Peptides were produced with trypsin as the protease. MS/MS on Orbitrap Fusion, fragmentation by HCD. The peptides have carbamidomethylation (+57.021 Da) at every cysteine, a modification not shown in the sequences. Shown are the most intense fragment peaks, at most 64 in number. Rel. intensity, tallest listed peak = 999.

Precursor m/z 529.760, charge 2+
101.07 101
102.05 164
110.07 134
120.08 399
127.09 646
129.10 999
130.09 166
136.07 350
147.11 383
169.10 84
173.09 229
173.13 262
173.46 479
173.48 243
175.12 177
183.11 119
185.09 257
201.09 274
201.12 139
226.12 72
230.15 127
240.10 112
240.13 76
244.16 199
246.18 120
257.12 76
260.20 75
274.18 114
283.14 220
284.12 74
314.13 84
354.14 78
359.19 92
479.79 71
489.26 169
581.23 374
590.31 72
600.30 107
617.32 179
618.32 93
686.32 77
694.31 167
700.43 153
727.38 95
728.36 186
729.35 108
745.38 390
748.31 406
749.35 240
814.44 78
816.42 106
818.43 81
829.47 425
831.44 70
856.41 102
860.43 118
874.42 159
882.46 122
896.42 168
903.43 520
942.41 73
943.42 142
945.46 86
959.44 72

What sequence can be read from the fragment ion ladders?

Taking the precursor at m/z 529.760 with its charge of 2+, we get a neutral mass of 1057.505 Da.

Starting from water plus a proton (19.018), the y series reads from the C-terminus:
y1 147.11: +128.09 = K
y2 246.18: +99.07 = V
y4 489.26: +243.08 = a gap that fits D + Q, or E + N (order open)
y5 617.32: +128.06 = Q
y6 745.38: +128.06 = Q
y7 874.42: +129.04 = E
y8 945.46: +71.04 = A
Intact peptide (MH+) less the final y ion: 113.05 = A with the terminal +42.01

b series, N-terminal end first, starting from the mass of a proton (1.007):
b2 185.09: +184.08 = a gap that fits P + S (order open)
b3 314.13: +129.04 = E

These steps get as far as [Acetyl]-AAEQQ(243.08 Da)VK, leaving the gaps open.

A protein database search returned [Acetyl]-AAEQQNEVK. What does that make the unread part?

Gap 243.08 -> NE (243.086)
The peptide's calculated mass is 1057.504 Da.

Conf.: 99%
Peak identities: y_1 (147.11) | y_2 (246.18) | y_4 (489.26) | y_5 (617.32) | y_6 (745.38) | y_7 (874.42) | y_8 (945.46) | b_2 (185.09) | b_3 (314.13) | y_1-H2O (129.10) | y_1-NH3 (130.09) | y_5-NH3 (600.30) | y_6-H2O (727.38) | y_6-NH3 (728.36) | y_7-H2O (856.41) | immonium Q (101.07) | immonium E (102.05)